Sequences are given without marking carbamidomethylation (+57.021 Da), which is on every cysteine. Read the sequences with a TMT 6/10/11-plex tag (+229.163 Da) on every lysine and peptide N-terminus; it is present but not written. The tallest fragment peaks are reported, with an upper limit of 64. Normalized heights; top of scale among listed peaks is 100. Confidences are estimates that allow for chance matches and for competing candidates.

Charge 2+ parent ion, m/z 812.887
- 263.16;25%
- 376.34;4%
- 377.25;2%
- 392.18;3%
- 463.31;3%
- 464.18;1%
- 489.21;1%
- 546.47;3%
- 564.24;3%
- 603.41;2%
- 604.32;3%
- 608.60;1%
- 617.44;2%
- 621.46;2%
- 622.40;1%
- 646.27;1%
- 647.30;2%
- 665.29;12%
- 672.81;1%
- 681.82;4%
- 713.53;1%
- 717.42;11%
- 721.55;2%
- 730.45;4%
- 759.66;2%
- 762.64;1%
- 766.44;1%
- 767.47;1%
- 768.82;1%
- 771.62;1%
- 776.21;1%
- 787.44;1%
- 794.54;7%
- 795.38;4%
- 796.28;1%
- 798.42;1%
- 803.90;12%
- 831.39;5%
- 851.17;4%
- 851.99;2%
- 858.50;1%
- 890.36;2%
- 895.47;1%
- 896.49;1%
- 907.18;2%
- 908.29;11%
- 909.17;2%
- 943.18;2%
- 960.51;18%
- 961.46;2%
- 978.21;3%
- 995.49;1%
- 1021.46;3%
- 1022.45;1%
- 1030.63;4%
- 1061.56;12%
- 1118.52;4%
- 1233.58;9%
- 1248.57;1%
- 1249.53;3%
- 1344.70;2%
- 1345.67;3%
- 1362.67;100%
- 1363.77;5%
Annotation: y2 (263.16), y3 (392.18), y5 (564.24), y6 (665.29), y8 (908.29), y9 (1021.46), b3 (604.32), b4 (717.42), b5 (831.39), b6 (960.51), b7 (1061.56), b8 (1118.52), b9 (1233.58), b10 (1362.67), b10-H2O (1344.70), b10-NH3 (1345.67), a2 (463.31), precursor-H2O^2+ (803.90), y8 13C (909.17), b6 13C (961.46), y9 13C (1022.45), b10 13C (1363.77)
Candidates:
1) TCLLNETGDEPF (confident)
Chemical formula: C67[13C]4H110N15[15N]O25S
Share of listed intensity explained: 74%
Bonds covered: 8 of 11
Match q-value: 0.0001
Precursor neutral mass: 1623.759 Da
Termini: one end was not made by the enzyme
Stretches of unproven order: T1-L3, P11-F12

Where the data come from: In terms of species, the sample is from Rattus norvegicus. The sample: strain: Han Wistar (RjHan:WI); time: 12 weeks on diet; diet: CDAA and CSAA animals mixed in one TMT plex. The proteins underwent trypsin digestion. How were the spectra acquired? On Orbitrap Fusion Lumos, using CID. Fragment tolerance: 0.5 m/z.